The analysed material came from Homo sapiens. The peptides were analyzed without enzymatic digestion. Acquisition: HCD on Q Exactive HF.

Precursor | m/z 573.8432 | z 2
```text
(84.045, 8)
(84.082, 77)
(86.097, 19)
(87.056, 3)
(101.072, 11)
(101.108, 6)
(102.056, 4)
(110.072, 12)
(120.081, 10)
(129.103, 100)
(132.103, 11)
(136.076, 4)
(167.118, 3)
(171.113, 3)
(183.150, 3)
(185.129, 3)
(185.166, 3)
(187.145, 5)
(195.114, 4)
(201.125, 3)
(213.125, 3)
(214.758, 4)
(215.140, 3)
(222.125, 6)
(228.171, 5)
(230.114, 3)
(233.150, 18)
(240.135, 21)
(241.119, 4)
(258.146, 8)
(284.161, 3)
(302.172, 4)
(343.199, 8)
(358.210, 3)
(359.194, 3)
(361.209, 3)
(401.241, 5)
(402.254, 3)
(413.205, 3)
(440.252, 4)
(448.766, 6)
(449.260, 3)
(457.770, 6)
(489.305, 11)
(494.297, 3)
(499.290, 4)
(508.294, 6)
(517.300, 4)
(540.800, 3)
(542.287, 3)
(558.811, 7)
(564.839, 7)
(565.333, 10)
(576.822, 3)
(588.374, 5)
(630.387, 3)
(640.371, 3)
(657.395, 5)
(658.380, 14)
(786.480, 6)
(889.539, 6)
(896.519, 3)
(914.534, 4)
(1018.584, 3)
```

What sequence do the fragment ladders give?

Taking the precursor at m/z 573.8432 with its charge of 2+, we get a neutral mass of 1145.672 Da.

For the y series, read from the C-terminus and start from water plus a proton (19.018):
y1 132.103: +113.085 = L/I
y2 233.150: +101.047 = T
y3 361.209: +128.059 = Q
y4 489.305: +128.096 = K
y5 588.374: +99.069 = V
y? 889.539: +301.165 = a stretch of undetermined residues
y? 1018.584: +129.045 = E
Between the last y ion and the whole peptide (MH+): 128.10 = K

b series, N-terminal residue first, counted from a proton (1.007):
b2 258.146: +257.139 = possibly E + K, or R + T (order not shown)
b3 359.194: +101.048 = T
b? 658.380: +299.186 = a stretch of undetermined residues
b? 786.480: +128.100 = K
b? 914.534: +128.054 = Q
From the final b ion to the whole peptide (MH+ minus water): 214.13 = possibly L/I + T (order not shown)

The complement of y 588.374 lies 200.12 from b 359.194: possibly L/I + S, or T + V (order not shown)

These singly charged ions give only part of the sequence: KET{200.12}VKQTL. Mass does not tell L from I, so L stands for either.

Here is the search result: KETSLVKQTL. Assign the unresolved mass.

200.12 Da is SL, whose residues add up to 200.116.
Its calculated mass is 1145.666 Da, and the precursor gives 1145.672.

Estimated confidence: 99%
Assigned peaks: 84.045 = imm(E-H2O) | 84.082 = imm(K-NH3) | 86.097 = imm(L/I) | 101.072 = imm(Q) | 101.108 = a1 | 102.056 = imm(E) | 132.103 = y1 | 215.140 = y2-H2O | 233.150 = y2 | 240.135 = b2-H2O | 241.119 = b2-NH3 | 258.146 = b2 | 284.161 = internal TSL-H2O | 302.172 = internal TSL | 343.199 = y3-H2O | 358.210 = internal KQT | 359.194 = b3 | 361.209 = y3 | 401.241 = internal TSLV | 448.766 = b8-H2O 2+ | 449.260 = b8-NH3 2+ | 457.770 = b8 2+ | 489.305 = y4 | 499.290 = b9-H2O 2+ | 508.294 = b9 2+ | 542.287 = b5-NH3 | 564.839 = prec-H2O 2+ | 565.333 = prec-NH3 2+ | 588.374 = y5 | 630.387 = a6 | 640.371 = b6-H2O | 658.380 = b6 | 786.480 = b7 | 889.539 = y8 | 896.519 = b8-H2O | 914.534 = b8 | 1018.584 = y9